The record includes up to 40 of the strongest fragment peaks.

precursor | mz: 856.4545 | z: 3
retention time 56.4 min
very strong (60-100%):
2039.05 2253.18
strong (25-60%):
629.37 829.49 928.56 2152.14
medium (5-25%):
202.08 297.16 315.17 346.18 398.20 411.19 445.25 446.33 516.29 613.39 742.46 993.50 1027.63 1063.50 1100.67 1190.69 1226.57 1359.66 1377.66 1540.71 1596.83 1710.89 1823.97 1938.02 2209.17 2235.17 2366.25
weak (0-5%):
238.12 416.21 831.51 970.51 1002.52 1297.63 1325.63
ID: NSITLTNLNPGTEYVVSIIAVNGR + a sodium ion in place of a proton (+21.982 Da) (site open) (prob. 90%)
Source protein: Fibronectin (Fn1, P11276)
Location: 1501-1524
Precursor neutral mass: 2566.342 Da
Matched peaks: 202.08 = b2; 297.16 = b3-H2O; 315.17 = b3; 346.18 = y3; 398.20 = b4-H2O; 416.21 = b4; 445.25 = y4; 516.29 = y5; 629.37 = y6; 742.46 = y7; 829.49 = y8; 928.56 = y9; 1027.63 = y10; 1190.69 = y11; 1359.66 = b13-H2O; 1377.66 = b13; 1540.71 = b14; 1596.83 = y15; 1710.89 = y16; 1823.97 = y17; 1938.02 = y18; 2039.05 = y19; 2152.14 = y20; 2235.17 = y21-H2O; 2253.18 = y21; 2366.25 = y22

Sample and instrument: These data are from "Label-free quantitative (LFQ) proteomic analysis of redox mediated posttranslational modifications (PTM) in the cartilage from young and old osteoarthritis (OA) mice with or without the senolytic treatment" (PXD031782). Sampled organism(s): Mus musculus. Sample details: strain: C57BL/6; material: knee joint cartilage; health: osteoarthritis (anterior cruciate ligament transection). Enzyme used for proteolysis: trypsin. Spectra were acquired on Q Exactive HF.